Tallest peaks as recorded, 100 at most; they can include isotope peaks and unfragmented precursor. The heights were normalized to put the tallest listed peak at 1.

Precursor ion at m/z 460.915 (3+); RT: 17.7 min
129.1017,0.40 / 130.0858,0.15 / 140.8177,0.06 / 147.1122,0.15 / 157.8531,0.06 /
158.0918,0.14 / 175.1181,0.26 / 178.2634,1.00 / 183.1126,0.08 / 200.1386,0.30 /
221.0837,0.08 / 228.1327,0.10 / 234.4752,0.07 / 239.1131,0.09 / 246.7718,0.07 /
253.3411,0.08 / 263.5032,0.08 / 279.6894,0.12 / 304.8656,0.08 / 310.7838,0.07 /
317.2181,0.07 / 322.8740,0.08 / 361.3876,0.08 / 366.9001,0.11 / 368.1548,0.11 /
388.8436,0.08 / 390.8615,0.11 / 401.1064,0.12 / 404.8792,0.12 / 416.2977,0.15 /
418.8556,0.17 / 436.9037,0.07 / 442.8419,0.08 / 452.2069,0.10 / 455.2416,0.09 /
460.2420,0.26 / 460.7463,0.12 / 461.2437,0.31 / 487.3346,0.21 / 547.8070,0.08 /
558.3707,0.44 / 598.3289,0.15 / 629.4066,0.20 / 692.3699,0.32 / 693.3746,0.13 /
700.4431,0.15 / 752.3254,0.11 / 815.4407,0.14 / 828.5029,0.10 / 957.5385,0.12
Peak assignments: 175.1181 = y1 +R; 416.2977 = y3 +LK; 487.3346 = y4 +A; 558.3707 = y5 +A; 279.6894 = y5(2+); 629.4066 = y6 +A; 700.4431 = y7 +A; 828.5029 = y8 +Q; 957.5385 = y9 +E; 547.8070 = y10(2+) +H; 598.3289 = y11(2+) +T; 752.3254 = b7; 200.1386 = y3-NH3(2+); 368.1548 = b7-NH3(2+); 158.0918 = a2; 455.2416 = prec-NH3(3+)
Sequences that fit:
* NATHEQAAAALKR (confident, 99%)
Modifications: none
Chemical formula: C57H97N21O19
Theoretical neutral mass: 1379.7270 Da
Explained intensity: 35%
Bonds covered: 10 of 12
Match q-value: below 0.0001
Protein: Discs large MAGUK scaffold protein 3 (DLG3, A0A2I3MJE9)
Location: 460-472
Order taken from the database: N1-A2, L11-K12

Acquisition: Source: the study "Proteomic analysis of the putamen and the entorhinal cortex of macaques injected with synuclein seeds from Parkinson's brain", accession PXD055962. Conditions of this sample: organism: Papio (baboon). The sample was digested using trypsin. Fragmentation was carried out by HCD, with Orbitrap Fusion Lumos as the instrument.